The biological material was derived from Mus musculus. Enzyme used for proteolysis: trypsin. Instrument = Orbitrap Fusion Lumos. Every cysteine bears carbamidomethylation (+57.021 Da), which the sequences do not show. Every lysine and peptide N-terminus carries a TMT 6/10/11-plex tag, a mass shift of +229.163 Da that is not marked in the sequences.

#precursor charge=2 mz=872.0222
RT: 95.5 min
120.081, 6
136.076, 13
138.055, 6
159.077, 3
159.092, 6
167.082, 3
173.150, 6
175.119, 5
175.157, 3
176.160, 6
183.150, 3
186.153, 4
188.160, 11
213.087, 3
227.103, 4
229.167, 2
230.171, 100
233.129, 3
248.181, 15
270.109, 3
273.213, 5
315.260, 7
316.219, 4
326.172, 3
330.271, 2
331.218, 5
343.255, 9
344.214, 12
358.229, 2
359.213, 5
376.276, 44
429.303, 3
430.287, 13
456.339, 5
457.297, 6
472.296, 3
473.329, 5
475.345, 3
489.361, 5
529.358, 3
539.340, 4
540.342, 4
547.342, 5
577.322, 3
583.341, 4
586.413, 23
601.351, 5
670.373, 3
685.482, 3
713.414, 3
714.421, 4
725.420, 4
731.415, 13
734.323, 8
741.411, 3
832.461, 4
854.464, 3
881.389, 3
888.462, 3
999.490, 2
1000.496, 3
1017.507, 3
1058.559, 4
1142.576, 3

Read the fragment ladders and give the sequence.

The precursor, m/z 872.0222 with charge state 2+, has neutral mass 1742.030 Da.

y series from the C-terminal end, starting value H2O + H+ (19.018):
y1 376.276: +357.258 = K(+229.16)
y2 489.361: +113.085 = L/I
y3 586.413: +97.052 = P
y4 685.482: +99.069 = V
Delta (MH+ - last y): 1057.56 = an unread stretch

b series from the N-terminal end, starting value H+ (1.007):
b1 343.255: +342.248 = L/I with the terminal +229.16
b2 430.287: +87.032 = S
b3 529.358: +99.071 = V
b5 731.415: +202.057 = tentatively D + S, order unknown
b6 832.461: +101.046 = T
b8 1058.559: +226.098 = tentatively E + P, order unknown

Sequence with mass gaps: LSV{202.057}T{226.098}VPLK. Leu and Ile weigh the same, so both are written L.

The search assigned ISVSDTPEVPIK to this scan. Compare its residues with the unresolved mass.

202.057 Da is SD, whose residues add up to 202.059.
226.098 Da is PE, whose residues add up to 226.095.
Total: 1742.023 Da calculated, 1742.030 Da from the precursor.

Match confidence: confident
Identified fragments: 376.276 = y1, 489.361 = y2, 586.413 = y3, 685.482 = y4, 343.255 = b1, 430.287 = b2, 529.358 = b3, 731.415 = b5, 832.461 = b6, 1058.559 = b8, 315.260 = a1, 326.172 = internal PEV, 230.171 = cleaved tag